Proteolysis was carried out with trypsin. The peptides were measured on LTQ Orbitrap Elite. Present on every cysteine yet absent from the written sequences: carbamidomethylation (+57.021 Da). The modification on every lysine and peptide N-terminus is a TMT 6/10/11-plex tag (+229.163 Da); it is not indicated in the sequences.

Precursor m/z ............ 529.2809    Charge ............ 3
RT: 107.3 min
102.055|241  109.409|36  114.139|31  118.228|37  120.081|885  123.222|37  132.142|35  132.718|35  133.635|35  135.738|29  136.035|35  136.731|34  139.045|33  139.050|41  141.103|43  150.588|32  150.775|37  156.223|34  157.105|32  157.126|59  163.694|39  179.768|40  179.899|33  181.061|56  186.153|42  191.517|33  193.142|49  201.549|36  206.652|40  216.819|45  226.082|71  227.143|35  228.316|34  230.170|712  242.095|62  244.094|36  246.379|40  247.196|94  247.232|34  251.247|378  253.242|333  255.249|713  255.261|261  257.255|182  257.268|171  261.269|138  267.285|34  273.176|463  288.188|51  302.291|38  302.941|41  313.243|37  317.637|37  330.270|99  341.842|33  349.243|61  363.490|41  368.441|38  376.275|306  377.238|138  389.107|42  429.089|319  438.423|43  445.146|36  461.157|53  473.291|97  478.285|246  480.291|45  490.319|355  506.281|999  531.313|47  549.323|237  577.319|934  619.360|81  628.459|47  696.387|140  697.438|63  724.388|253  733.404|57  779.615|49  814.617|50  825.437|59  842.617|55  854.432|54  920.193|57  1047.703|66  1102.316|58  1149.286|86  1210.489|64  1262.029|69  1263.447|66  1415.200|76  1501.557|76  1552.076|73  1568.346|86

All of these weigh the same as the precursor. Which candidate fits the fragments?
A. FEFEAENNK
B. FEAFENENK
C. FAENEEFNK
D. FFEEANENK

FEAFENENK, labeled B.

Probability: 0.99
Matched peaks: imm. E (102.06) | imm. F (120.08) | tag ion (230.17) | a1 (349.24) | y1 (376.28) | b1 (377.24) | y2-NH3 (473.29) | a2 (478.29) | y2 (490.32) | b2 (506.28) | a3 (549.32) | b3 (577.32) | y3 (619.36) | a4 (696.39) | b4 (724.39) | y4 (733.40)